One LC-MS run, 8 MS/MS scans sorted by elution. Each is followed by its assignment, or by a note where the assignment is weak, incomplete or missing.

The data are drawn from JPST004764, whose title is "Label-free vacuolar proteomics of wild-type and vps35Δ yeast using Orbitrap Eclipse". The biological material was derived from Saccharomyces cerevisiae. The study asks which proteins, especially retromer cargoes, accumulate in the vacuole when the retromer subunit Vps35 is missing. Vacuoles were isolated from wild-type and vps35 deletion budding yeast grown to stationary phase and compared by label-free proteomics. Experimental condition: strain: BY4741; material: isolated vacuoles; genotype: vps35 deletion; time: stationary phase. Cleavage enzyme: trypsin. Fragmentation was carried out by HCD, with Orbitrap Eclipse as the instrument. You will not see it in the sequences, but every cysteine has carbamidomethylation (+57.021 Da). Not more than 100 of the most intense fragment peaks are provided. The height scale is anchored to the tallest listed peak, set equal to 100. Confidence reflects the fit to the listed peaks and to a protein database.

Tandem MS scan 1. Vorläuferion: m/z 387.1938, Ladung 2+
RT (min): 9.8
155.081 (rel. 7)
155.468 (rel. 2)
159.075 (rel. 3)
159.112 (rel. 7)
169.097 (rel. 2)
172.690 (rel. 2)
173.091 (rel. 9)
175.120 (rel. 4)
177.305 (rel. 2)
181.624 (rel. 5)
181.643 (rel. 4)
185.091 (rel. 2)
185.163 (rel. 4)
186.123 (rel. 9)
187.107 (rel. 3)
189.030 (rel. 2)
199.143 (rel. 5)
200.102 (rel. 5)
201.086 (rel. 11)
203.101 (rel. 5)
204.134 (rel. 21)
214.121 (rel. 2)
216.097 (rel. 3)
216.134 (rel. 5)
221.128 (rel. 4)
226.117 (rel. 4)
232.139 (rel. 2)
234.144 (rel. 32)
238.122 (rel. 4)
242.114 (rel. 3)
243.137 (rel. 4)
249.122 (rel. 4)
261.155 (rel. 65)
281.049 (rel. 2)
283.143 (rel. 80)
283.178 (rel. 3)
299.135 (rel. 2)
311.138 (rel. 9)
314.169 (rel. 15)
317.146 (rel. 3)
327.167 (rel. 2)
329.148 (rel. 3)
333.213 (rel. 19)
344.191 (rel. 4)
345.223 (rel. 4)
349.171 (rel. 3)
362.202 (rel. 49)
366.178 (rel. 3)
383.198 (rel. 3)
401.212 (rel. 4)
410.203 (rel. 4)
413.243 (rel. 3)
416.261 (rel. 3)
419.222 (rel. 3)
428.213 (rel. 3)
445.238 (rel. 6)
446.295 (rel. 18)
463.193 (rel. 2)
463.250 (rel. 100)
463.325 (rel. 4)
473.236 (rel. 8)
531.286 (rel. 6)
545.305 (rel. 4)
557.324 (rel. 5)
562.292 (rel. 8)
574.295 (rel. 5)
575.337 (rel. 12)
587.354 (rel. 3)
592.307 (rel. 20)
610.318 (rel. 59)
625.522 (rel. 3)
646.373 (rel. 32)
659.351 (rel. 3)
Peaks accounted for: 204.13 is y_2 +GK, 261.16 is y_3 +G, 362.20 is y_4 +T, 463.25 is y_5 +T, 610.32 is y_6 +F, 311.14 is b_2 +YF, 186.12 is y_2-H2O, 187.11 is y_2-NH3, 344.19 is y_4-H2O, 173.09 is y_4-NH3++, 445.24 is y_5-H2O, 592.31 is y_6-H2O, 283.14 is a_2, 159.08 is internal TG, 185.09 is internal TT-H2O, 203.10 is internal TT, 216.10 is internal TGG, 221.13 is internal FT-CO, 249.12 is internal FT, 317.15 is internal TTGG
Interpretation: YFTTGGK [confident, 99%]
Mass error: -3.2 ppm | Matched intensity: 60% | Bond coverage: 5 of 6 | Organism: Saccharomyces cerevisiae | Measured neutral mass: 772.373 Da
Another precursor seems to contribute: GAAEIVSK [z=2] - 200.10 is b_3, 234.14 is y_2, 329.15 is b_4, 333.21 is y_3, 446.30 is y_4, 575.34 is y_5, 646.37 is y_6

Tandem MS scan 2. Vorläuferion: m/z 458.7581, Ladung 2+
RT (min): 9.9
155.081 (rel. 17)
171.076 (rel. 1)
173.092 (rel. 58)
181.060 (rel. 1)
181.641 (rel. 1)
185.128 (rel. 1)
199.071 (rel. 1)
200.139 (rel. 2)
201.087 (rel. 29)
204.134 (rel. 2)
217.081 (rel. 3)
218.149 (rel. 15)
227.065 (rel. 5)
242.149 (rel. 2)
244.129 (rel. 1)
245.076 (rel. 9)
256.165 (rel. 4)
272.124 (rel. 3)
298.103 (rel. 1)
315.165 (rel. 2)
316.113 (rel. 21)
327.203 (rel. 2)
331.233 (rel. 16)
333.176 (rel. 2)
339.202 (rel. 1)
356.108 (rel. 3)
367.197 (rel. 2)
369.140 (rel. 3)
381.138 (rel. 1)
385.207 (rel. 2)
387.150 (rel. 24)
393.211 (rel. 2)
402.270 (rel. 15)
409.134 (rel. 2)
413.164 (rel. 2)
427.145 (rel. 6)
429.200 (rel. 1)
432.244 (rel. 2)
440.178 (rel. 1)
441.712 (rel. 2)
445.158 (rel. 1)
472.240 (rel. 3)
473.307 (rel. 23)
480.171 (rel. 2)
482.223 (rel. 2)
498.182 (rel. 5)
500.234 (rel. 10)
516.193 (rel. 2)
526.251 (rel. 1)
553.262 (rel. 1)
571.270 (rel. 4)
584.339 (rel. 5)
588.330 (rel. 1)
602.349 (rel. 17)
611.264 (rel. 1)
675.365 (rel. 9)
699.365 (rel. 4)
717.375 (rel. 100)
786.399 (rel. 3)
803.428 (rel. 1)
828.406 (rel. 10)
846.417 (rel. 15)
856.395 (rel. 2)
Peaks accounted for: 204.13 is y_2 +GK, 333.18 is y_3 +E, 432.24 is y_4 +V, 588.33 is y_6 +GV, 675.37 is y_7 +S, 803.43 is y_8 +Q, 242.15 is b_2 +IQ, 584.34 is b_6, 315.17 is y_3-H2O, 786.40 is y_8-NH3, 393.21 is y_8-H2O++
Interpretation: IQSGVVEGK [probable, 90%]
Mass error: -1.0 ppm | Matched intensity: 6% | Bond coverage: 6 of 8 | Organism: Saccharomyces cerevisiae | Measured neutral mass: 915.502 Da
Another precursor seems to contribute: AEDEAALAK [z=2] - 201.09 is b_2, 218.15 is y_2, 316.11 is b_3, 331.23 is y_3, 402.27 is y_4, 445.16 is b_4, 473.31 is y_5, 516.19 is b_5, 602.35 is y_6, 717.38 is y_7, 846.42 is y_8

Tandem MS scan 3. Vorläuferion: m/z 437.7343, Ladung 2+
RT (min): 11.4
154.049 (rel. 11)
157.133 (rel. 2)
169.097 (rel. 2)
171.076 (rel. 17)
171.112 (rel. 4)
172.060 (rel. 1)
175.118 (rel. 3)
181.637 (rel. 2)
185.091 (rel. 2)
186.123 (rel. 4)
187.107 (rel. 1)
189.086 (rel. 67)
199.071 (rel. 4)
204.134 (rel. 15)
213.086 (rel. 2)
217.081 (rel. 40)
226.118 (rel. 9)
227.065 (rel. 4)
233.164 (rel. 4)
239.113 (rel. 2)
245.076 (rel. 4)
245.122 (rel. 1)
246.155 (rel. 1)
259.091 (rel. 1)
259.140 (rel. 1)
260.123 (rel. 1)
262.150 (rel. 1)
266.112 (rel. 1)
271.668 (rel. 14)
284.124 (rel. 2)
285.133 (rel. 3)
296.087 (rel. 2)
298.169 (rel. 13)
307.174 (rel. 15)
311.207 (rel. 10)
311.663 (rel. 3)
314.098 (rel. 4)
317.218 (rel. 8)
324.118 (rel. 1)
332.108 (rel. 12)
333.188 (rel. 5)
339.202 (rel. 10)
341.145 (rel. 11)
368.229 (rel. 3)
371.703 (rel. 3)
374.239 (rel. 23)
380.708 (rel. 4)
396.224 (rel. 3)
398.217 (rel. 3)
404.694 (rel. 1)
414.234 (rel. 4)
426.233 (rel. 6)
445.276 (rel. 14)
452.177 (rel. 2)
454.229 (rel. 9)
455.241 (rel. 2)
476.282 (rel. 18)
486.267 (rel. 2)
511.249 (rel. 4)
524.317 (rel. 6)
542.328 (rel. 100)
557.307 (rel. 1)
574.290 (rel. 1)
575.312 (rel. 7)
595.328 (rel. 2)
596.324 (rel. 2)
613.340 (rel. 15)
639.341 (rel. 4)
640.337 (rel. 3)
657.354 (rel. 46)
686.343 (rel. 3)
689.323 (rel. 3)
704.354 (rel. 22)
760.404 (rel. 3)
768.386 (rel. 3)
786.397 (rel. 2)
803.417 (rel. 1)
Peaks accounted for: 175.12 is y_1 +R, 262.15 is y_2 +S, 333.19 is y_3 +A, 575.31 is y_5 +EI, 704.35 is y_6 +E, 803.42 is y_7 +V, 171.11 is b_2 +AV, 245.12 is y_2-NH3, 557.31 is y_5-H2O, 686.34 is y_6-H2O, 786.40 is y_7-NH3
Interpretation: AVEEIASR [probable, 90%]
Mass error: -1.8 ppm | Matched intensity: 8% | Bond coverage: 6 of 7 | Organism: Saccharomyces cerevisiae | Measured neutral mass: 873.454 Da
Another precursor seems to contribute: SEDPAGLGK [z=2] - 204.13 is y_2, 217.08 is b_2, 317.22 is y_3, 332.11 is b_3, 374.24 is y_4, 445.28 is y_5, 542.33 is y_6, 657.35 is y_7

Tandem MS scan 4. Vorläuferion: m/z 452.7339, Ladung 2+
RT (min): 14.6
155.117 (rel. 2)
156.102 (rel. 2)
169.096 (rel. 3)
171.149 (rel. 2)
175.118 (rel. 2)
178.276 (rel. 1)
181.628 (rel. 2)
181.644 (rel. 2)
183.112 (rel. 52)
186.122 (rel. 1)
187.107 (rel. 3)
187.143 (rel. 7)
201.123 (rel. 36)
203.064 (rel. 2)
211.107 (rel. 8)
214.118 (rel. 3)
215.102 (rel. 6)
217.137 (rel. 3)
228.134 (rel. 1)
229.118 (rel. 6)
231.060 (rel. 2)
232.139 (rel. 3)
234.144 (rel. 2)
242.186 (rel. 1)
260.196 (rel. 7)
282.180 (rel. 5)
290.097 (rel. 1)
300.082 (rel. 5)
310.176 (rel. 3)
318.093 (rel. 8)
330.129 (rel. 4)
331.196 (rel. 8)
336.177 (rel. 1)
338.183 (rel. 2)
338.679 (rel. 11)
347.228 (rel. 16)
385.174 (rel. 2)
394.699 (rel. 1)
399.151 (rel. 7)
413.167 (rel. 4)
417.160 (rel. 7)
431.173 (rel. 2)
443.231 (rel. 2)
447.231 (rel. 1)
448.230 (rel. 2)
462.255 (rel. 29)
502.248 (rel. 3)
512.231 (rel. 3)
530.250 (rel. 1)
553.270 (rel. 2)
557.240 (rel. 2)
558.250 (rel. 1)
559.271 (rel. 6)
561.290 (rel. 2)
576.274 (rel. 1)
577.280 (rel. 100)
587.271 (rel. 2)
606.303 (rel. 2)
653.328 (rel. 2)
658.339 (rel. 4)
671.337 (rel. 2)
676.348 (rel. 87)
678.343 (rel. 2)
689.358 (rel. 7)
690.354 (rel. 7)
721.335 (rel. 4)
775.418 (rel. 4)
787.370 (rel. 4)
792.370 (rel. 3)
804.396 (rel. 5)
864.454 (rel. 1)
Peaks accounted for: 260.20 is y_2 +IK, 347.23 is y_3 +S, 462.26 is y_4 +D, 577.28 is y_5 +D, 676.35 is y_6 +V, 338.68 is y_6++, 775.42 is y_7 +V, 229.12 is b_2 +EV, 242.19 is y_2-H2O, 559.27 is y_5-H2O, 658.34 is y_6-H2O, 211.11 is b_2-H2O, 310.18 is b_3-H2O, 201.12 is a_2, 187.11 is internal VD-CO, 203.06 is internal DS, 215.10 is internal VD, 231.06 is internal DD, 300.08 is internal DDS-H2O, 318.09 is internal DDS, 330.13 is internal VDD, 417.16 is internal VDDS, 431.17 is internal DDSI
Interpretation: EVVDDSIK [confident, 99%]
Mass error: -1.9 ppm | Matched intensity: 67% | Bond coverage: 6 of 7 | Organism: Saccharomyces cerevisiae | Measured neutral mass: 903.453 Da

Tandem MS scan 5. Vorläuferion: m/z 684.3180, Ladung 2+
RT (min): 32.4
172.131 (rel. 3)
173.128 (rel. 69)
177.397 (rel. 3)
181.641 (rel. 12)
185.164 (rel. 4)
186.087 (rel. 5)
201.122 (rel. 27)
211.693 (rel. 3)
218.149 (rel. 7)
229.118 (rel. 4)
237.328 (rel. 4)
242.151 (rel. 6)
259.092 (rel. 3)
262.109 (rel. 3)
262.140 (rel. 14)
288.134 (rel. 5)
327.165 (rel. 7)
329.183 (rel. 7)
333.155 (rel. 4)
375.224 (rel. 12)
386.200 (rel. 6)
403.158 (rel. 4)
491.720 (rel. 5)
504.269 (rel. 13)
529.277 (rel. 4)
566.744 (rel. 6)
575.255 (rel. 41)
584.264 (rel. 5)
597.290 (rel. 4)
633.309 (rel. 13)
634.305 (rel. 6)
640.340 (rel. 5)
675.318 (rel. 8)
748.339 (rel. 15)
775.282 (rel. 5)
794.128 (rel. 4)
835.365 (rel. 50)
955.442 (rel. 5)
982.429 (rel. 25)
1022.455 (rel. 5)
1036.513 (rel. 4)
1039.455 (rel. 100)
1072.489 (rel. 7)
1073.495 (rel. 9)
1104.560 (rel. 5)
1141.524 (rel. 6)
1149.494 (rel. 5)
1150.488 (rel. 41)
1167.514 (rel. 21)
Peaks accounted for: 262.14 is y_2 +DK, 375.22 is y_3 +L, 504.27 is y_4 +E, 633.31 is y_5 +E, 748.34 is y_6 +D, 835.37 is y_7 +S, 982.43 is y_8 +F, 491.72 is y_8++, 1039.46 is y_9 +G, 1167.51 is y_10 +Q, 584.26 is y_10++, 201.12 is b_2 +SL, 329.18 is b_3 +Q, 386.20 is b_4 +G, 1149.49 is y_10-H2O, 1150.49 is y_10-NH3, 575.26 is y_10-H2O++, 173.13 is a_2, 675.32 is precursor-H2O++, 186.09 is internal QG, 229.12 is internal LD, 242.15 is internal LQ, 259.09 is internal EE, 333.16 is internal QGF
Interpretation: SLQGFSDEELDK [confident, 99%]
Mass error: -2.8 ppm | Matched intensity: 80% | Bond coverage: 9 of 11 | Organism: Saccharomyces cerevisiae | Measured neutral mass: 1366.621 Da

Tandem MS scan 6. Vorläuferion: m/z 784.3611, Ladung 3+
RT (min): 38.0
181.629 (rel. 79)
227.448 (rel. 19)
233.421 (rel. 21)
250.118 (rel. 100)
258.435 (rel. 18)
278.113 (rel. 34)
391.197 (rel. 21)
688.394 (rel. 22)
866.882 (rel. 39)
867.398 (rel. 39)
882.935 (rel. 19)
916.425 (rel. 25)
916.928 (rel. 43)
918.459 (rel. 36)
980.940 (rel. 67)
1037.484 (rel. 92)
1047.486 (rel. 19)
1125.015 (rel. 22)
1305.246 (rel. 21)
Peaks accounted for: 688.39 is y_6, 918.46 is y_8 +DD, 1047.49 is y_9 +E, 866.88 is y_15++, 916.43 is y_16++ +V, 980.94 is y_17++ +E, 1037.48 is y_18++ +L, 278.11 is b_2 +NY, 391.20 is b_3 +L, 250.12 is a_2, 916.93 is y_16++ iso1
Interpretation: NYLEVGRDNDQEDDESLAIR [probable, 90%]
Mass error: -2.5 ppm | Matched intensity: 68% | Bond coverage: 7 of 19 | Organism: Saccharomyces cerevisiae | Measured neutral mass: 2350.061 Da

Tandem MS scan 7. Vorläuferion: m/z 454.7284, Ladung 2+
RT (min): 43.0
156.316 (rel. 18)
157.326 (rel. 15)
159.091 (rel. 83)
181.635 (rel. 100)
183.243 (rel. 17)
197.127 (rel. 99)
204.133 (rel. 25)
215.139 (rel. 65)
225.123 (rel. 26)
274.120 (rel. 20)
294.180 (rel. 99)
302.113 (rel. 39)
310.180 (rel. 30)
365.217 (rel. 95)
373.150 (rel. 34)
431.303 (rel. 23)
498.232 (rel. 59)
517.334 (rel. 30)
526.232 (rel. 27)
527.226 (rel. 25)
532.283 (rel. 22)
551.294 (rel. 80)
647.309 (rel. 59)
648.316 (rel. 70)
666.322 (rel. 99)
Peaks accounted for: 294.18 is y_2 +FK, 365.22 is y_3 +A, 551.29 is y_4 +W, 666.32 is y_5 +D, 648.32 is y_5-H2O, 225.12 is b_2-H2O, 526.23 is b_4-H2O, 215.14 is a_2, 274.12 is internal DW-CO, 302.11 is internal DW, 373.15 is internal DWA, 159.09 is W immonium
Interpretation: ELDWAFK [confident, 98%]
Mass error: -1.9 ppm | Matched intensity: 59% | Bond coverage: 4 of 6 | Organism: Saccharomyces cerevisiae | Measured neutral mass: 907.442 Da

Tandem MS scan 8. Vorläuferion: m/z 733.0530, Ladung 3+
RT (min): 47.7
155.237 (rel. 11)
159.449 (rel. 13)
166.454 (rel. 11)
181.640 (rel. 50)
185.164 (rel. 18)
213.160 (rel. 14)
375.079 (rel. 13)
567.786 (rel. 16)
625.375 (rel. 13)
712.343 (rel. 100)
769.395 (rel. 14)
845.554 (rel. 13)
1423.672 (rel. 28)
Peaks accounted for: 1423.67 is y_14, 712.34 is y_14++, 213.16 is b_2 +VL, 185.16 is a_2
Interpretation: VLFSTLLPPSHVDNETVSGGK [possible, 60%]
Measured neutral mass: 2196.137 Da